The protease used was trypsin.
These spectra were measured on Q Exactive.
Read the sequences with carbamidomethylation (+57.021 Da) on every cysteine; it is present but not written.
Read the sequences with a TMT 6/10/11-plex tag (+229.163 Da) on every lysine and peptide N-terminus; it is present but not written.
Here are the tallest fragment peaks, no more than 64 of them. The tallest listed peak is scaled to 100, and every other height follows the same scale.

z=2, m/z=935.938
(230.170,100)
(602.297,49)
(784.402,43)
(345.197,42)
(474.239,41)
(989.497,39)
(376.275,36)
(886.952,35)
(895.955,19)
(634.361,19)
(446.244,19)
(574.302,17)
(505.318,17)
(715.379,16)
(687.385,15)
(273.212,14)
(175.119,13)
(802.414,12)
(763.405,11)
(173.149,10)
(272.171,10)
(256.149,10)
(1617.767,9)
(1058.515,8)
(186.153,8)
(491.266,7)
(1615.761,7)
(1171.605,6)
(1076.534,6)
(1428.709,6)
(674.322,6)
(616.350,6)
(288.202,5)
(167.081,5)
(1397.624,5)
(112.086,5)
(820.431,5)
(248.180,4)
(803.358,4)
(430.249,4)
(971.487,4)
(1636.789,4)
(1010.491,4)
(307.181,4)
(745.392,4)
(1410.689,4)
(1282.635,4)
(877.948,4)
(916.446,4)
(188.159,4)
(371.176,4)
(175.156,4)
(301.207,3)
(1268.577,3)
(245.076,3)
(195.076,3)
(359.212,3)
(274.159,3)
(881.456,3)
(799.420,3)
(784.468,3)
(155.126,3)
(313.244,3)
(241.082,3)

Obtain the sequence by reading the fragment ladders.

Since the precursor at m/z 935.938 has charge 2+, its neutral mass is 1869.861 Da.

y series (read from the C-terminus; start 19.018, water plus a proton):
y1 376.275: +357.257 = K(+229.16)
y2 505.318: +129.043 = E
y3 634.361: +129.043 = E
y4 763.405: +129.044 = E
y6 989.497: +226.092 = a mass that would fit E + P
Whole peptide (MH+) minus the last y ion: 881.37 = a gap that this step does not resolve

Series: b; read from: N-terminus; start: a proton (1.007):
b1 345.197: +344.190 = D with the terminal +229.16
b2 474.239: +129.042 = E
b3 602.297: +128.058 = Q
b4 715.379: +113.082 = L/I

From b 715.379, y 989.497 and the neutral mass: 167.00 = S(+79.97)

Together the steps give DEQLS[+79.9663]<226.092>EEEK, with each open stretch written as its mass. Read L as L or I.

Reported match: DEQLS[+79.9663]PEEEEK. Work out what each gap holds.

PE weighs 226.095, for the gap of 226.092.
Peptide mass: 1869.865 Da (calculated).

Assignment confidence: confident
What each peak is: [(376.275, "y1"), (505.318, "y2"), (634.361, "y3"), (763.405, "y4"), (989.497, "y6"), (345.197, "b1"), (474.239, "b2"), (602.297, "b3"), (715.379, "b4"), (616.350, "y3-H2O"), (745.392, "y4-H2O"), (971.487, "y6-H2O"), (1058.515, "y7-H3PO4"), (1171.605, "y8-H3PO4"), (1428.709, "y10-H3PO4"), (784.402, "b5-H3PO4"), (881.456, "b6-H3PO4"), (1010.491, "b7-H3PO4"), (1268.577, "b9-H3PO4"), (446.244, "a2"), (574.302, "a3"), (687.385, "a4"), (886.952, "parent-H3PO4(2+)"), (230.170, "whole tag")]